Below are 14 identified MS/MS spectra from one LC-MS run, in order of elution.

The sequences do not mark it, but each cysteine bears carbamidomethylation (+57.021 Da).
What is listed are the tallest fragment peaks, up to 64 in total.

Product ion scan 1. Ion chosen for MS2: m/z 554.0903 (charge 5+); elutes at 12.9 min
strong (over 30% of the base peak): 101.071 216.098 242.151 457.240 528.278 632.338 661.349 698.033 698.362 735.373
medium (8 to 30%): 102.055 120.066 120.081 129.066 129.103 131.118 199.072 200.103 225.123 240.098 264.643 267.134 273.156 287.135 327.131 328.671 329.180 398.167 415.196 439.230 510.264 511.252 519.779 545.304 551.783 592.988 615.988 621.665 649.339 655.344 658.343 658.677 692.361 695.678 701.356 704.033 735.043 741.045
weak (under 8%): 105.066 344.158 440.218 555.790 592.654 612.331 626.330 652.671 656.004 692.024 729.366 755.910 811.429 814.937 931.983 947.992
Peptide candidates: {"LQSQAQQSGAQQTKKDKDKKNASFT with an M+1 precursor": "probable, 90%"}
Molecular formula: C115H193N37O42
Calculated mass: 2764.4104 Da
Order not shown by the fragments: L1-Q2, G9-Q12, T13-D16, K17-S23
Explained peaks: 120.066 -> y_1, 267.134 -> y_2, 519.779 -> y_9²⁺, 755.910 -> y_13²⁺, 947.992 -> y_17²⁺, 632.338 -> y_17³⁺, 661.349 -> y_18³⁺, 704.033 -> y_19³⁺, 242.151 -> b_2, 329.180 -> b_3, 457.240 -> b_4, 528.278 -> b_5, 102.055 -> y_1-H2O, 649.339 -> y_6-H2O, 811.429 -> y_14-NH3²⁺, 225.123 -> b_2-NH3, 439.230 -> b_4-H2O, 440.218 -> b_4-NH3, 510.264 -> b_5-H2O, 511.252 -> b_5-NH3, 129.066 -> int GA, 200.103 -> int QA, 216.098 -> int QS, 287.135 -> int SQA, 344.158 -> int QSQ, 415.196 -> int QSQA, 101.071 -> immonium Q, 120.081 -> immonium F

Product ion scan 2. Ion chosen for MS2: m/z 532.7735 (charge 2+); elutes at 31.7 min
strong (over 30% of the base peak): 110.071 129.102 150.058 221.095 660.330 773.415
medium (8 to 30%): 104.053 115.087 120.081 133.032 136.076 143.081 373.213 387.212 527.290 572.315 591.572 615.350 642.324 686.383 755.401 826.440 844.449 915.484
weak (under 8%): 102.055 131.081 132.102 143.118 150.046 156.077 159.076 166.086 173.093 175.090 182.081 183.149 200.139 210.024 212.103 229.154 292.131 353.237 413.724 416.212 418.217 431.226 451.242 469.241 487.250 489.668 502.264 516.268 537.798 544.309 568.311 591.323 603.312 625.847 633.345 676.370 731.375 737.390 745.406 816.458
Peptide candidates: {"GTAKSGTGIAAM": "secure, 99%"}
Molecular formula: C43H77N13O16S
Calculated mass: 1063.5332 Da
Order not shown by the fragments: G1-T2, K4-G6
Explained peaks: 150.058 -> y_1, 221.095 -> y_2, 292.131 -> y_3, 418.217 -> y_9²⁺, 159.076 -> b_2, 502.264 -> b_6, 603.312 -> b_7, 660.330 -> b_8, 773.415 -> b_9, 387.212 -> b_9²⁺, 844.449 -> b_10, 915.484 -> b_11, 212.103 -> b_3-H2O, 642.324 -> b_8-H2O, 755.401 -> b_9-H2O, 826.440 -> b_10-H2O, 413.724 -> b_10-H2O²⁺, 131.081 -> a_2, 816.458 -> a_10, 115.087 -> int AA-CO, 143.081 -> int AA, 173.093 -> int TA, 200.139 -> int AK, 104.053 -> immonium M

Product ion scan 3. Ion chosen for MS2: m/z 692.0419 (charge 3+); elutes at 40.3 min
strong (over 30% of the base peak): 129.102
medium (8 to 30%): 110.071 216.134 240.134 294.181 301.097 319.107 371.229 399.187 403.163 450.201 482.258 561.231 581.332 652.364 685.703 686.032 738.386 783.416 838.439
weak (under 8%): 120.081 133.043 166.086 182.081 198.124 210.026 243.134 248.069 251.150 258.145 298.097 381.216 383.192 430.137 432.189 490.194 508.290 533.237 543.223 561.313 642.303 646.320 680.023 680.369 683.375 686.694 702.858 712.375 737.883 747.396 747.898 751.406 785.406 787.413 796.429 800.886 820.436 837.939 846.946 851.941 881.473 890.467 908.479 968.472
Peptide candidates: {"EKLHAATSKNNNLAVTSKF with an M+1 precursor": "secure, 99%"}
Molecular formula: C90H149N27O29
Calculated mass: 2072.1015 Da
Order not shown by the fragments: E1-K2, K9-L13
Explained peaks: 166.086 -> y_1, 294.181 -> y_2, 381.216 -> y_3, 482.258 -> y_4, 581.332 -> y_5, 652.364 -> y_6, 712.375 -> y_13²⁺, 747.898 -> y_14²⁺, 783.416 -> y_15²⁺, 851.941 -> y_16²⁺, 908.479 -> y_17²⁺, 258.145 -> b_2, 371.229 -> b_3, 508.290 -> b_4, 751.406 -> b_7, 838.439 -> b_8, 796.429 -> b_15²⁺, 846.946 -> b_16²⁺, 890.467 -> b_17²⁺, 240.134 -> b_2-H2O, 561.313 -> b_5-H2O, 820.436 -> b_8-H2O, 646.320 -> b_12-NH3²⁺, 702.858 -> b_13-NH3²⁺, 737.883 -> b_14-H2O²⁺, 738.386 -> b_14-NH3²⁺, 787.413 -> b_15-H2O²⁺, 837.939 -> b_16-H2O²⁺, 881.473 -> b_17-H2O²⁺, 685.703 -> precursor-H2O³⁺, 686.032 -> precursor-NH3³⁺, 198.124 -> int SK-H2O, 216.134 -> int SK, 251.150 -> int LH, 110.071 -> immonium H, 120.081 -> immonium F

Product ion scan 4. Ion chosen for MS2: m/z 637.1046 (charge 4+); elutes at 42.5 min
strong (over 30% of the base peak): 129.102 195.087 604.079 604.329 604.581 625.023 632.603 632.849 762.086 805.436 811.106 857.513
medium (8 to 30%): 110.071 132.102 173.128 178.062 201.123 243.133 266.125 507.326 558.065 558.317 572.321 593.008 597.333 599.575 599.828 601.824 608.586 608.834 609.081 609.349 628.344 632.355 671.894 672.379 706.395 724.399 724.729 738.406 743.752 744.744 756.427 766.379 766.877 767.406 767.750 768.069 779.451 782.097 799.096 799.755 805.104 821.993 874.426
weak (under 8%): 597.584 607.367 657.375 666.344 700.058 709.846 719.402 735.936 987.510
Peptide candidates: {"ISDIRNCKSKEAEIKRINKEL with an M+1 precursor": "secure, 99%"}
Molecular formula: C107H190N34O35S
Calculated mass: 2543.3854 Da
Order not shown by the fragments: I4-K8, A12-E13, I14-K19
Explained peaks: 132.102 -> y_1, 507.326 -> y_8²⁺, 607.367 -> y_10²⁺, 671.894 -> y_11²⁺, 735.936 -> y_12²⁺, 779.451 -> y_13²⁺, 743.752 -> y_18³⁺, 558.065 -> y_18⁴⁺, 782.097 -> y_19³⁺, 811.106 -> y_20³⁺, 608.586 -> y_20⁴⁺, 201.123 -> b_2, 987.510 -> b_8, 601.824 -> b_10²⁺, 666.344 -> b_11²⁺, 766.379 -> b_13²⁺, 762.086 -> b_19³⁺, 805.104 -> b_20³⁺, 243.133 -> y_2-H2O, 173.128 -> a_2, 632.355 -> precursor-H2O⁴⁺, 632.603 -> precursor-NH3⁴⁺, 558.317 -> y_18⁴⁺ 13C, 608.834 -> y_20⁴⁺ 13C, 609.081 -> y_20⁴⁺ 13C2, 632.849 -> precursor-NH3⁴⁺ 13C, 766.877 -> b_13²⁺ 13C, 805.436 -> b_20³⁺ 13C

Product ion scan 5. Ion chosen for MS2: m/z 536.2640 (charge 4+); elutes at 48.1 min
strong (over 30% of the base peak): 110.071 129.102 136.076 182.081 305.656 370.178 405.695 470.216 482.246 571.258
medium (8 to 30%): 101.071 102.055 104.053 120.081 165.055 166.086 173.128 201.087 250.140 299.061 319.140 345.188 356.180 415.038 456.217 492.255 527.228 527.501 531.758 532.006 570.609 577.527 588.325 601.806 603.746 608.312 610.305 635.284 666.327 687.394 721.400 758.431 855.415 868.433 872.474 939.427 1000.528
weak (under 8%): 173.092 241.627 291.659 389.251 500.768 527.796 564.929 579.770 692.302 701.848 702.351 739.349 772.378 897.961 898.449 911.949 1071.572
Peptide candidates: {"TSRHQEAEMAQNAVRLHY with an M+1 precursor": "secure, 99%"}
Molecular formula: C89H141N31O29S
Calculated mass: 2140.0232 Da
Order not shown by the fragments: T1-R3
Explained peaks: 182.081 -> y_1, 319.140 -> y_2, 588.325 -> y_4, 687.394 -> y_5, 758.431 -> y_6, 872.474 -> y_7, 1000.528 -> y_8, 500.768 -> y_8²⁺, 1071.572 -> y_9, 601.806 -> y_10²⁺, 666.327 -> y_11²⁺, 701.848 -> y_12²⁺, 345.188 -> b_3, 482.246 -> b_4, 241.627 -> b_4²⁺, 610.305 -> b_5, 305.656 -> b_5²⁺, 739.349 -> b_6, 370.178 -> b_6²⁺, 405.695 -> b_7²⁺, 939.427 -> b_8, 470.216 -> b_8²⁺, 571.258 -> b_10²⁺, 635.284 -> b_11²⁺, 692.302 -> b_12²⁺, 855.415 -> b_15²⁺, 570.609 -> b_15³⁺, 911.949 -> b_16²⁺, 492.255 -> y_8-NH3²⁺, 527.228 -> b_9-NH3²⁺, 531.758 -> precursor-NH3⁴⁺, 173.092 -> int EA-CO, 201.087 -> int EA, 101.071 -> immonium Q, 102.055 -> immonium E, 104.053 -> immonium M, 110.071 -> immonium H, 136.076 -> immonium Y, 532.006 -> precursor-NH3⁴⁺ 13C, 702.351 -> y_12²⁺ 13C

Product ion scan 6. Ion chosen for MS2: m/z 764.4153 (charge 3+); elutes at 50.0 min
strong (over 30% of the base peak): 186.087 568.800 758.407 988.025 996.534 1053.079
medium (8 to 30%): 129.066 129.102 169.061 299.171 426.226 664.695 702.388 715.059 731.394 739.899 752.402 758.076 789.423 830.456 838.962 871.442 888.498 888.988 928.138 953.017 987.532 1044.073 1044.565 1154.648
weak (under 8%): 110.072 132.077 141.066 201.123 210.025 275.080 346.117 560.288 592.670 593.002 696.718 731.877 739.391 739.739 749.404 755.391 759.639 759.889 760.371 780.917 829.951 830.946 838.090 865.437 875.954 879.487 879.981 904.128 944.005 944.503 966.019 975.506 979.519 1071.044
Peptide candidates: {"GQISEVVVVKDRETQRSRGF with an M+1 precursor": "probable, 90%"}
Molecular formula: C97H164N32O32
Calculated mass: 2289.2189 Da
Order not shown by the fragments: G1-Q2, V9-D11, R12-E13, T14-F20
Explained peaks: 426.226 -> y_7²⁺, 568.800 -> y_9²⁺, 739.899 -> y_12²⁺, 789.423 -> y_13²⁺, 838.962 -> y_14²⁺, 888.498 -> y_15²⁺, 953.017 -> y_16²⁺, 996.534 -> y_17²⁺, 664.695 -> y_17³⁺, 1053.079 -> y_18²⁺, 702.388 -> y_18³⁺, 186.087 -> b_2, 299.171 -> b_3, 1154.648 -> b_11, 560.288 -> y_9-NH3²⁺, 780.917 -> y_13-NH3²⁺, 829.951 -> y_14-H2O²⁺, 830.456 -> y_14-NH3²⁺, 879.487 -> y_15-H2O²⁺, 879.981 -> y_15-NH3²⁺, 944.005 -> y_16-H2O²⁺, 944.503 -> y_16-NH3²⁺, 987.532 -> y_17-H2O²⁺, 988.025 -> y_17-NH3²⁺, 1044.073 -> y_18-H2O²⁺, 1044.565 -> y_18-NH3²⁺, 169.061 -> b_2-NH3, 758.076 -> precursor-H2O³⁺, 758.407 -> precursor-NH3³⁺, 201.123 -> int IS

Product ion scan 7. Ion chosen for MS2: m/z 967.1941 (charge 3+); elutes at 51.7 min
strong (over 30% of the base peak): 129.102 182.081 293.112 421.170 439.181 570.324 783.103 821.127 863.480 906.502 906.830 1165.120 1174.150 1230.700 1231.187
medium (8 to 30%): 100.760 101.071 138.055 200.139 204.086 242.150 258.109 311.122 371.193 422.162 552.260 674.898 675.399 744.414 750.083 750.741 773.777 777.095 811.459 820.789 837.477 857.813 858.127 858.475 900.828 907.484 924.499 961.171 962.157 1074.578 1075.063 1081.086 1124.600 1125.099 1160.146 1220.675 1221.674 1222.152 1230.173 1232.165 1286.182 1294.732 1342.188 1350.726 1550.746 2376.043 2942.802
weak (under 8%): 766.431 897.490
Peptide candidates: {"KAQLEPVASPAKKPKVQSGSESVIQEY with an M+1 precursor": "secure, 99%"}
Molecular formula: C128H212N34O42
Calculated mass: 2897.5498 Da
Order not shown by the fragments: K1-A2, L4-E5, P6-V7, P10-K13, P14-E21
Explained peaks: 182.081 -> y_1, 311.122 -> y_2, 439.181 -> y_3, 552.260 -> y_4, 1550.746 -> y_14, 1165.120 -> y_22²⁺, 1286.182 -> y_24²⁺, 200.139 -> b_2, 570.324 -> b_5, 766.431 -> b_7, 837.477 -> b_8, 924.499 -> b_9, 674.898 -> b_13²⁺, 1081.086 -> b_21²⁺, 1124.600 -> b_22²⁺, 1174.150 -> b_23²⁺, 1230.700 -> b_24²⁺, 1294.732 -> b_25²⁺, 293.112 -> y_2-H2O, 421.170 -> y_3-H2O, 422.162 -> y_3-NH3, 906.502 -> b_9-H2O, 907.484 -> b_9-NH3, 1074.578 -> b_11-H2O, 1221.674 -> b_24-H2O²⁺, 1350.726 -> b_26-NH3²⁺, 961.171 -> precursor-NH3³⁺, 242.150 -> int QL, 258.109 -> int QE, 371.193 -> int QLE, 101.071 -> immonium Q, 675.399 -> b_13²⁺ 13C, 1125.099 -> b_22²⁺ 13C

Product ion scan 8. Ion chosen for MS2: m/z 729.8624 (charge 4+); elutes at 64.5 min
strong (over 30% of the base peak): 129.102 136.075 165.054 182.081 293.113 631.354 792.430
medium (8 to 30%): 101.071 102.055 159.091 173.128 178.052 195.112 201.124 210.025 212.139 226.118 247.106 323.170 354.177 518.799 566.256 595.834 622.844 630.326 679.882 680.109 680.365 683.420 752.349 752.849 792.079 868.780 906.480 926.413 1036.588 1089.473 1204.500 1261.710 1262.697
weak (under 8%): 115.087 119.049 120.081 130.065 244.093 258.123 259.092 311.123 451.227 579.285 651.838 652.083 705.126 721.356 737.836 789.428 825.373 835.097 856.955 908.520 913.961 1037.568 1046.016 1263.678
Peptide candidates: {"KKIGQQPQQPGAPPQQDYTKAWEEY with an M+1 precursor": "probable, 95%"}
Molecular formula: C131H195N35O41
Calculated mass: 2914.4250 Da
Order not shown by the fragments: I3-Q6, P7-Q8, P10-G11, P14-Q15, K20-E23
Explained peaks: 182.081 -> y_1, 311.123 -> y_2, 825.373 -> y_6, 926.413 -> y_7, 1089.473 -> y_8, 1204.500 -> y_9, 129.102 -> b_2²⁺, 683.420 -> b_6, 908.520 -> b_8, 1036.588 -> b_9, 518.799 -> b_9²⁺, 595.834 -> b_11²⁺, 1261.710 -> b_12, 631.354 -> b_12²⁺, 679.882 -> b_13²⁺, 792.430 -> b_15²⁺, 1046.016 -> b_19²⁺, 293.113 -> y_2-H2O, 622.844 -> b_12-NH3²⁺, 195.112 -> int PP, 226.118 -> int QP, 244.093 -> int QD, 258.123 -> int AW, 259.092 -> int EE, 323.170 -> int PPQ, 354.177 -> int QQP, 451.227 -> int PQQP, 566.256 -> int PPQQD, 579.285 -> int PQQPGA, 101.071 -> immonium Q, 102.055 -> immonium E, 136.075 -> immonium Y, 159.091 -> immonium W

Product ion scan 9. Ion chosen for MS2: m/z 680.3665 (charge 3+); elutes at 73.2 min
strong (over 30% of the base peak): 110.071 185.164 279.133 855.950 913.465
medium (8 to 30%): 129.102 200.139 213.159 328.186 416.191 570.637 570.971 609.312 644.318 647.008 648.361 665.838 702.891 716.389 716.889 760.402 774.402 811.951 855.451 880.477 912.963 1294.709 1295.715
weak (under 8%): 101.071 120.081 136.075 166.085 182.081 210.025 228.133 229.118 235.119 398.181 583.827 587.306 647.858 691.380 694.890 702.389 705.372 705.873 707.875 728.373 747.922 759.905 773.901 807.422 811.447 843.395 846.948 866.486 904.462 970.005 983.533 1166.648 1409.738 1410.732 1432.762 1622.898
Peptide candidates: {"VIDPAKRISVDDALQHPY with an M+2 precursor": "probable, 90%"}
Molecular formula: C91H145N25O28
Calculated mass: 2036.0691 Da
Order not shown by the fragments: V1-I2, P4-D11, A13-Q15
Explained peaks: 182.081 -> y_1, 279.133 -> y_2, 416.191 -> y_3, 728.373 -> y_6, 843.395 -> y_7, 855.451 -> y_15²⁺, 570.637 -> y_15³⁺, 912.963 -> y_16²⁺, 213.159 -> b_2, 328.186 -> b_3, 811.447 -> b_15²⁺, 398.181 -> y_3-H2O, 185.164 -> a_2, 200.139 -> int AK, 229.118 -> int ID, 235.119 -> int HP, 101.071 -> immonium Q, 110.071 -> immonium H, 136.075 -> immonium Y, 570.971 -> y_15³⁺ 13C, 811.951 -> b_15²⁺ 13C, 855.950 -> y_15²⁺ 13C, 913.465 -> y_16²⁺ 13C

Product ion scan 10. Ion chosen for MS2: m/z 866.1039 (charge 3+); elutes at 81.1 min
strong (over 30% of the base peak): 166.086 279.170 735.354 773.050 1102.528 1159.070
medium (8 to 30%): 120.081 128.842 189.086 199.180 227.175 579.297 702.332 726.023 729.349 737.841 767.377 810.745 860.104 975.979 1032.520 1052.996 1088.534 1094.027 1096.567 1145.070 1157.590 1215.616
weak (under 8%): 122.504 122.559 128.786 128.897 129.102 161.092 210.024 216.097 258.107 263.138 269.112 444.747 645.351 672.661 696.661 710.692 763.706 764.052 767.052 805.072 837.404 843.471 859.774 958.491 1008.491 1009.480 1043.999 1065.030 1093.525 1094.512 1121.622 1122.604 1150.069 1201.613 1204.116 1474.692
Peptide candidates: {"STSQKISRPGDSDDSRSVNSVLLF with an M+1 precursor": "secure, 99%"}
Molecular formula: C108H179N33O41
Calculated mass: 2594.2936 Da
Order not shown by the fragments: S1-T2, S3-Q4, S7-R8, P9-D11, S12-D14, S15-N19
Explained peaks: 166.086 -> y_1, 279.170 -> y_2, 1121.622 -> y_10, 975.979 -> y_18²⁺, 1032.520 -> y_19²⁺, 1096.567 -> y_20²⁺, 1204.116 -> y_22²⁺, 189.086 -> b_2, 645.351 -> b_6, 444.747 -> b_8²⁺, 1157.590 -> b_11, 579.297 -> b_11²⁺, 737.841 -> b_14²⁺, 1009.480 -> b_19²⁺, 1052.996 -> b_20²⁺, 1102.528 -> b_21²⁺, 1159.070 -> b_22²⁺, 1215.616 -> b_23²⁺, 258.107 -> b_3-H2O, 1043.999 -> b_20-H2O²⁺, 1093.525 -> b_21-H2O²⁺, 1150.069 -> b_22-H2O²⁺, 161.092 -> a_2, 859.774 -> precursor-H2O³⁺, 199.180 -> int LL-CO, 216.097 -> int SQ, 227.175 -> int LL, 120.081 -> immonium F, 860.104 -> precursor-H2O³⁺ 13C, 1094.027 -> b_21-H2O²⁺ 13C

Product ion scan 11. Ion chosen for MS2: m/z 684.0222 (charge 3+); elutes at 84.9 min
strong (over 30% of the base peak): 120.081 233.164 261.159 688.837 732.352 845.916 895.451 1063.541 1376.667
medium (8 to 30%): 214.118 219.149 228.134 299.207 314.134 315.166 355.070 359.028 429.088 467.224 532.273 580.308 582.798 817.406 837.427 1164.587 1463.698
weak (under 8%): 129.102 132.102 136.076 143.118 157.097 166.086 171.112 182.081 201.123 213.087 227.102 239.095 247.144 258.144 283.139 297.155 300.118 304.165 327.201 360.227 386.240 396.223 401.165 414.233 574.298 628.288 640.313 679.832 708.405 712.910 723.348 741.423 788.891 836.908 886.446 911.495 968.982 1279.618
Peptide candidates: {"IFVGGLSPDTPEEKIREY": "secure, 99%"}
Molecular formula: C93H144N22O30
Calculated mass: 2049.0419 Da
Order not shown by the fragments: P11-E13, R16-E17
Explained peaks: 182.081 -> y_1, 467.224 -> y_3, 580.308 -> y_4, 708.405 -> y_5, 1063.541 -> y_8, 532.273 -> y_8²⁺, 1164.587 -> y_9, 582.798 -> y_9²⁺, 1279.618 -> y_10, 640.313 -> y_10²⁺, 1376.667 -> y_11, 688.837 -> y_11²⁺, 1463.698 -> y_12, 732.352 -> y_12²⁺, 788.891 -> y_13²⁺, 817.406 -> y_14²⁺, 845.916 -> y_15²⁺, 895.451 -> y_16²⁺, 968.982 -> y_17²⁺, 261.159 -> b_2, 360.227 -> b_3, 679.832 -> y_11-H2O²⁺, 723.348 -> y_12-H2O²⁺, 836.908 -> y_15-H2O²⁺, 886.446 -> y_16-H2O²⁺, 233.164 -> a_2, 129.102 -> int VG-CO, 143.118 -> int GL-CO, 157.097 -> int VG, 171.112 -> int GL, 201.123 -> int LS, 213.087 -> int PD, 214.118 -> int VGG, 219.149 -> int FV-CO, 227.102 -> int PE, 228.134 -> int GGL, 247.144 -> int FV, 258.144 -> int EK, 300.118 -> int SPD, 304.165 -> int FVG, 314.134 -> int PDT, 315.166 -> int GGLS, 327.201 -> int VGGL, 401.165 -> int SPDT, 120.081 -> immonium F, 136.076 -> immonium Y

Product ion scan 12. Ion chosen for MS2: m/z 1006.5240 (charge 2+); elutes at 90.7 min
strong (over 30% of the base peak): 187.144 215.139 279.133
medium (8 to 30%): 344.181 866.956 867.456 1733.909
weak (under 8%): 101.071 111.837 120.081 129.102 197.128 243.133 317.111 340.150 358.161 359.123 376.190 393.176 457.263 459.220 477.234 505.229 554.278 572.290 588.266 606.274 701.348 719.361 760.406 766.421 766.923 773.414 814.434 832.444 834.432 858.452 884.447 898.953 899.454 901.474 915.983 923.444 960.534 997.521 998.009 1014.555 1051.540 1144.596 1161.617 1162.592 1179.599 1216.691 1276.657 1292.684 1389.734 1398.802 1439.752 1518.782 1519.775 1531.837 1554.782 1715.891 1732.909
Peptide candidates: {"TIEIDFLQKKSIDSNPY with an M+1 precursor": "secure, 99%"}
Molecular formula: C91H143N21O30
Calculated mass: 2010.0310 Da
Order not shown by the fragments: T1-I2, S11-D13, P16-Y17
Explained peaks: 279.133 -> y_2, 393.176 -> y_3, 923.444 -> y_8, 1051.540 -> y_9, 1179.599 -> y_10, 1292.684 -> y_11, 1439.752 -> y_12, 1554.782 -> y_13, 834.432 -> y_14²⁺, 898.953 -> y_15²⁺, 215.139 -> b_2, 344.181 -> b_3, 457.263 -> b_4, 572.290 -> b_5, 719.361 -> b_6, 832.444 -> b_7, 1216.691 -> b_10, 1531.837 -> b_13, 766.421 -> b_13²⁺, 1732.909 -> b_15, 866.956 -> b_15²⁺, 197.128 -> b_2-H2O, 554.278 -> b_5-H2O, 701.348 -> b_6-H2O, 814.434 -> b_7-H2O, 1398.802 -> b_12-H2O, 1715.891 -> b_15-NH3, 858.452 -> b_15-NH3²⁺, 187.144 -> a_2, 243.133 -> int IE, 317.111 -> int DSN, 340.150 -> int EID-H2O, 358.161 -> int EID, 505.229 -> int EIDF, 101.071 -> immonium Q, 120.081 -> immonium F, 766.923 -> b_13²⁺ 13C, 867.456 -> b_15²⁺ 13C, 899.454 -> y_15²⁺ 13C, 1733.909 -> b_15 13C

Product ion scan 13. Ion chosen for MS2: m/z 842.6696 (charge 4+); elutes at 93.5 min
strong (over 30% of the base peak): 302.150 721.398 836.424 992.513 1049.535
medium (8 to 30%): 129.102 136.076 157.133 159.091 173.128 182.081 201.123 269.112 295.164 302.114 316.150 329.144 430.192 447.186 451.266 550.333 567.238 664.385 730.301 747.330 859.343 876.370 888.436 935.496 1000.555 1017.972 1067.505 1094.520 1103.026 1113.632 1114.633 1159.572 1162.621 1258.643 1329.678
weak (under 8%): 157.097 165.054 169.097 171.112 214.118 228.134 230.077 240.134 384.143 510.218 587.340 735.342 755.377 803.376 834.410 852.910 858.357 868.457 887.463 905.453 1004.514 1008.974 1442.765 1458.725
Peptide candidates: {"SIDNPGYEPEVVAVHPGGDTVAIGGVDGNVRLY with an M+1 precursor": "secure, 99%"}
Molecular formula: C148H228N40O50
Calculated mass: 3365.6528 Da
Order not shown by the fragments: S1-I2, P5-Y7, P9-P16, G17-T20, G28-N29
Explained peaks: 182.081 -> y_1, 295.164 -> y_2, 451.266 -> y_3, 550.333 -> y_4, 721.398 -> y_6, 836.424 -> y_7, 935.496 -> y_8, 992.513 -> y_9, 1049.535 -> y_10, 1162.621 -> y_11, 201.123 -> b_2, 316.150 -> b_3, 430.192 -> b_4, 747.330 -> b_7, 876.370 -> b_8, 852.910 -> b_16²⁺, 1017.972 -> b_20²⁺, 1067.505 -> b_21²⁺, 1103.026 -> b_22²⁺, 1159.572 -> b_23²⁺, 510.218 -> b_5-NH3, 567.238 -> b_6-NH3, 730.301 -> b_7-NH3, 858.357 -> b_8-H2O, 859.343 -> b_8-NH3, 1008.974 -> b_20-H2O²⁺, 1094.520 -> b_22-NH3²⁺, 173.128 -> a_2, 129.102 -> int GV-CO, 157.097 -> int GV, 171.112 -> int VA, 214.118 -> int NV, 228.134 -> int IGG, 230.077 -> int DN, 329.144 -> int GGVD, 447.186 -> int PGYE, 136.076 -> immonium Y

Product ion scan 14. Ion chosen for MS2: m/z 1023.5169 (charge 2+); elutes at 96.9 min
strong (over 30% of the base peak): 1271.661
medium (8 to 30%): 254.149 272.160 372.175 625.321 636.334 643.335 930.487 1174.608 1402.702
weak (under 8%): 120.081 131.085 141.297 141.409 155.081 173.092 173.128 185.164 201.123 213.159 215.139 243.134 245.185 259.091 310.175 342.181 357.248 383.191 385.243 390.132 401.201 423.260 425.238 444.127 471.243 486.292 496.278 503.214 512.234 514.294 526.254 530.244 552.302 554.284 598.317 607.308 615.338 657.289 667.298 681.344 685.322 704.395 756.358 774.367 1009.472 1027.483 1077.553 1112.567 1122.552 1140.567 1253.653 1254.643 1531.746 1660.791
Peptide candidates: {"ATVLEEMPPFPERESSIL with an M+1 precursor": "secure, 99%"}
Molecular formula: C91H145N21O30S
Calculated mass: 2044.0187 Da
Order not shown by the fragments: A1-T2, P11-E12, R13-S16
Explained peaks: 245.185 -> y_2, 704.395 -> y_6, 930.487 -> y_8, 1077.553 -> y_9, 1174.608 -> y_10, 1271.661 -> y_11, 636.334 -> y_11²⁺, 1402.702 -> y_12, 1531.746 -> y_13, 1660.791 -> y_14, 173.092 -> b_2, 272.160 -> b_3, 385.243 -> b_4, 643.335 -> b_6, 774.367 -> b_7, 1253.653 -> y_11-H2O, 1254.643 -> y_11-NH3, 155.081 -> b_2-H2O, 254.149 -> b_3-H2O, 496.278 -> b_5-H2O, 625.321 -> b_6-H2O, 756.358 -> b_7-H2O, 357.248 -> a_4, 615.338 -> a_6, 173.128 -> int TV-CO, 185.164 -> int VL-CO, 201.123 -> int TV, 213.159 -> int VL, 215.139 -> int LE-CO, 243.134 -> int LE, 259.091 -> int EE, 342.181 -> int PPF, 372.175 -> int LEE, 390.132 -> int EEM, 471.243 -> int VLEE, 503.214 -> int LEEM, 120.081 -> immonium F

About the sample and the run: Source organism: Homo sapiens. The enzyme used for digestion was chymotrypsin. For these measurements the instrument was Q Exactive Plus and fragmentation was done by HCD.